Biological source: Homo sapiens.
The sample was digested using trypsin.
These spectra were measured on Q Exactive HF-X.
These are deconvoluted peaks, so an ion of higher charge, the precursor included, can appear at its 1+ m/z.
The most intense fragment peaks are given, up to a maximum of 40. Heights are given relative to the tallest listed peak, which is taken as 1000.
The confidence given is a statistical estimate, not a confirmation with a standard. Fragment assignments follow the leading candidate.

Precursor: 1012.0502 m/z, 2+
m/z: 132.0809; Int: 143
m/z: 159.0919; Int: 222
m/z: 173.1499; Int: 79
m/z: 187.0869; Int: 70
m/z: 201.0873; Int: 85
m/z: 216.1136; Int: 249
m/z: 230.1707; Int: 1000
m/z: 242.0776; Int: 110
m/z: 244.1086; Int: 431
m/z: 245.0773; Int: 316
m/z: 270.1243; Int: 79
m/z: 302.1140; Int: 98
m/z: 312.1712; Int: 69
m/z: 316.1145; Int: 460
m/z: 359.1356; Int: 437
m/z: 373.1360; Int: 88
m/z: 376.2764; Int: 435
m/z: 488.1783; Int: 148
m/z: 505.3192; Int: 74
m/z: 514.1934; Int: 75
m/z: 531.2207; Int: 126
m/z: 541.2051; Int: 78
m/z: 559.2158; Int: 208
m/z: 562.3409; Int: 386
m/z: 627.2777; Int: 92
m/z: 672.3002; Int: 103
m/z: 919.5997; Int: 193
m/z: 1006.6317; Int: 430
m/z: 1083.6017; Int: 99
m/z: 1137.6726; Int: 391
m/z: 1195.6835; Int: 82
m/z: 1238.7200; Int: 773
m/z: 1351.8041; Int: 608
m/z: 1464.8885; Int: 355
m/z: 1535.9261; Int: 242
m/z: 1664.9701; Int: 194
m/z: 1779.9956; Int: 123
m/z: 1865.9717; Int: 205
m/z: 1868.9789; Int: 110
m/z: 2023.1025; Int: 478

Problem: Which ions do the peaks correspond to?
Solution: y1 376.2764; y2 505.3192; y3 562.3409; y4 919.5997; y5 1006.6317; y6 1137.6726; y7 1238.7200; y8 1351.8041; y9 1464.8885; y10 1535.9261; y11 1664.9701; y12 1779.9956; b2 244.1086; b3 359.1356; b4 488.1783; b5 559.2158; b6 672.3002; b5-H2O 541.2051; a2 216.1136; a5 531.2207; p 2023.1025; int. EA 201.0873; int. DE 245.0773; int. WD 302.1140; int. DEA 316.1145; W immonium 159.0919; intact tag 230.1707

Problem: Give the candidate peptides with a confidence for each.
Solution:
1. GWDEALLTMSK(+229.16)GEK(+229.16) (prob. 99%)